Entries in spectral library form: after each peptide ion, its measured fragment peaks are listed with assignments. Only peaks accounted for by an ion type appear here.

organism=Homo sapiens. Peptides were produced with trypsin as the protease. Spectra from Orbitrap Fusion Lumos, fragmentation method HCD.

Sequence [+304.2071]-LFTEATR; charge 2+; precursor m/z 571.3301
112.09=0.09 immonium R-NH3
120.08=0.07 immonium F
158.09=0.16 y1-NH3
175.12=0.80 y1
259.14=0.28 y2-NH3
276.17=0.08 y2
305.21=0.20 intact tag
330.18=0.16 y3-NH3
347.20=0.87 y3
390.30=0.16 a1
418.30=0.60 b1
562.32=0.31 p-H2O^2+
565.37=0.34 b2
577.29=0.15 y5
648.40=0.12 b3-H2O
666.41=0.26 b3
724.36=0.55 y6
767.46=0.14 a4
777.45=0.07 b4-H2O
795.46=1.00 b4
866.49=0.49 b5
967.54=0.17 b6
Posterior probability: 99%